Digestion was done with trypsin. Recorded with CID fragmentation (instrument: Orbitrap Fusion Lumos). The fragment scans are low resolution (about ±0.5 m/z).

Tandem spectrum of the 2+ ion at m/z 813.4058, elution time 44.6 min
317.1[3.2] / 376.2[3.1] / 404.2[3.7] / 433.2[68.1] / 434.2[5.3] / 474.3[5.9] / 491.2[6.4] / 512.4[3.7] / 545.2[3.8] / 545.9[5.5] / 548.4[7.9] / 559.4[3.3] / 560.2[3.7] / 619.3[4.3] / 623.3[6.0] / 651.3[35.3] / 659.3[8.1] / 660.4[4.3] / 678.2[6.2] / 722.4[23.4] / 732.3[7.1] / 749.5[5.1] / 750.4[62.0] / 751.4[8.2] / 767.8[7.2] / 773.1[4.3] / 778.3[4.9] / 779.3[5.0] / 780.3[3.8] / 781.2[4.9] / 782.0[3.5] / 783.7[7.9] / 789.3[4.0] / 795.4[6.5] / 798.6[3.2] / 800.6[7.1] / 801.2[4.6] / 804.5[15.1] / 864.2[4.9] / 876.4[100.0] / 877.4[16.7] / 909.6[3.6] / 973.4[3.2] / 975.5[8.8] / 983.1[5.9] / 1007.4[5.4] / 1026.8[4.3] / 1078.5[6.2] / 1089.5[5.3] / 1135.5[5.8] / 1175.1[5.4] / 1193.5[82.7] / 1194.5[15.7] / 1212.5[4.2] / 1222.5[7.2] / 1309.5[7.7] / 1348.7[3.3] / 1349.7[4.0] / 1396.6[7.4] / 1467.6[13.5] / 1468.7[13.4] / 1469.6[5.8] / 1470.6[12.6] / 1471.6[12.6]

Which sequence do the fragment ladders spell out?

Precursor at m/z 813.4058 and 2+, hence neutral mass 1624.797 Da.

Series: y; read from: C-terminus; start: water plus a proton (19.018):
y2 433.2: +414.2 = perhaps G + K(+229.16) (order unknown)
y3 548.4: +115.2 = D
y4 619.3: +70.9 = A
y5 779.3: +160.0 = C(+57.02)
y6 876.4: +97.1 = P
y7 975.5: +99.1 = V
y8 1135.5: +160.0 = C(+57.02)
y10 1309.5: +174.0 = perhaps S + S
Mass difference, last y ion to MH+: 316.3 = S with the terminal +229.16

b-ion series, N-terminus onward, starting at 1.007 (a proton):
b1 317.1: +316.1 = S with the terminal +229.16
b2 404.2: +87.1 = S
b3 491.2: +87.0 = S
b4 651.3: +160.1 = C(+57.02)
b5 750.4: +99.1 = V
b7 1007.4: +257.0 = perhaps A + W, or C(+57.02) + P, or E + Q, or R + T (order unknown)
b8 1078.5: +71.1 = A
b9 1193.5: +115.0 = D
Last b ion to whole peptide (MH+, less water): 414.3 = perhaps G + K(+229.16) (order unknown)

That gives (tmt)-SSSC(cam)VPC(cam)AD<414.2>; these steps do not settle the rest.

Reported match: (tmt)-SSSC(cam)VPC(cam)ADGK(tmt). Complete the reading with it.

GK(tmt) accounts for the 414.2 gap (calc. 414.279).
The peptide's calculated mass is 1624.795 Da.

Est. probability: 0.99
Peak assignments: 433.2 (y2+); 548.4 (y3+); 619.3 (y4+); 779.3 (y5+); 876.4 (y6+); 975.5 (y7+); 1135.5 (y8+); 1309.5 (y10+); 317.1 (b1+); 404.2 (b2+); 491.2 (b3+); 651.3 (b4+); 750.4 (b5+); 1007.4 (b7+); 1078.5 (b8+); 1193.5 (b9+); 474.3 (b3-NH3+); 732.3 (b5-H2O+); 623.3 (a4+); 722.4 (a5+); 804.5 (precursor-H2O++); 434.2 (y2+ 13C); 751.4 (b5+ 13C); 877.4 (y6+ 13C); 1194.5 (b9+ 13C)